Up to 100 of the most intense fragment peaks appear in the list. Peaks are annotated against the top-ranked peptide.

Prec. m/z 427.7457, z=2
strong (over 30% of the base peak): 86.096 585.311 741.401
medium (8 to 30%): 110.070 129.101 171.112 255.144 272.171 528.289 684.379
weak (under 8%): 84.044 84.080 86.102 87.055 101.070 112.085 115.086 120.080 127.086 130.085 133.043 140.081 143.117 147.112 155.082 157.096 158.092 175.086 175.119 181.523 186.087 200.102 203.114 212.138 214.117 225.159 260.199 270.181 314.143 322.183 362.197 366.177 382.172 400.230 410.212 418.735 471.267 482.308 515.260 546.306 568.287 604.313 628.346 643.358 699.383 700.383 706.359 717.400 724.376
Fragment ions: y1 +R at 175.12, y2 +P at 272.17, y3 +Q at 400.23, y4 +A at 471.27, y5 +G at 528.29, y6 +G at 585.31, y7 +V at 684.38, y8 +G at 741.40, b2 +IG at 171.11, b3 +V at 270.18, y1-NH3 at 158.09, y2-NH3 at 255.14, y6-NH3 at 568.29, y8-NH3 at 724.38, a2 at 143.12, int GV-CO at 129.10, int GV at 157.10, int GGA at 186.09, int AQ at 200.10, int GVG at 214.12, int GGAQ at 314.14, imm Q-NH3 at 84.04, imm L/I at 86.10, imm Q at 101.07, imm R-NH3 at 112.09
Plausible peptides:
  IGVGGAQPR 99%
Error: -0.2 ppm
Intensity explained: 83%
Neutral mass: 853.477 Da

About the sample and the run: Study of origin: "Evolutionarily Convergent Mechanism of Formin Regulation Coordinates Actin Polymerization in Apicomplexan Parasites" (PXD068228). Sample organism: Toxoplasma gondii ME49. The study asks how formin 1 (FRM1) in Toxoplasma gondii is positioned at the parasite apex and regulated during the switch from intracellular replication to motility. Proteins bound to beads, likely co-purifying with FRM1, were identified by mass spectrometry; this revealed a complex with a protein methyltransferase. Sample conditions: strain: ME49; extract: in-gel tryptic digest. Digestion: trypsin. Acquisition was done on Orbitrap Eclipse.